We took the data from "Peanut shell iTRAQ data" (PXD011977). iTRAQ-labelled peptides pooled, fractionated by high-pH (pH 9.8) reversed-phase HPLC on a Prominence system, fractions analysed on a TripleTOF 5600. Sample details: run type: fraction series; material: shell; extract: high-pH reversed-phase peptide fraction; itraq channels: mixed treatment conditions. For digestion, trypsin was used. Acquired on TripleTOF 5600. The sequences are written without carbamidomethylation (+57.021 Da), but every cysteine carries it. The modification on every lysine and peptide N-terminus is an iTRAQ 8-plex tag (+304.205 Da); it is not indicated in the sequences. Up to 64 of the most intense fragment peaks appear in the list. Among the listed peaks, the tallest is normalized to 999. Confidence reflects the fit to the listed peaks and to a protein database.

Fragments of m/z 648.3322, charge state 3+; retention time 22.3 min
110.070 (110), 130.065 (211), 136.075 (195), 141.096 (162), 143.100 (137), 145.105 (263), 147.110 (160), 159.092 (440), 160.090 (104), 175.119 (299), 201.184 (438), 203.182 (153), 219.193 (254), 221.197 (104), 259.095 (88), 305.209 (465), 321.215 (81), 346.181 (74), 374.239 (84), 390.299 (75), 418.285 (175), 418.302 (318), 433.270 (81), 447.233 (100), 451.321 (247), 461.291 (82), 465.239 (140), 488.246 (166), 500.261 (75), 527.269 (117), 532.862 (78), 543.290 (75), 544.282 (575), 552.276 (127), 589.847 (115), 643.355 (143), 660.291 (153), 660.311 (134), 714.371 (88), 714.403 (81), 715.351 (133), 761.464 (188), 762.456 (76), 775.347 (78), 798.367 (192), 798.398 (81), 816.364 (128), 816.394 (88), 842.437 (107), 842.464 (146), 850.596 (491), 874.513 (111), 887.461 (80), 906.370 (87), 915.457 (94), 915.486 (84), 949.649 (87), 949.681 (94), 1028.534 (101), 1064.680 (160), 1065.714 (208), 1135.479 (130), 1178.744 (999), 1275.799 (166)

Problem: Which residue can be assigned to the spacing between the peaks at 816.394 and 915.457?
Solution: The spacing of 99.063 matches valine (V), whose residue mass is 99.068.

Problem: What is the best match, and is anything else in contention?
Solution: CSYTVWGAAVPTGGGR, probability 99%

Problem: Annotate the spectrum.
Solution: 136.075 [Imm-Y] | 159.092 [Imm-W] | 175.119 [y1] | 346.181 [y4] | 447.233 [y5] | 465.239 [b1] | 544.282 [y6] | 552.276 [b2] | 643.355 [y7] | 714.403 [y8] | 715.351 [b3] | 798.367 [b4-H2O] | 816.394 [b4] | 842.437 [y10] | 887.461 [a5] | 915.457 [b5] | 1028.534 [y11]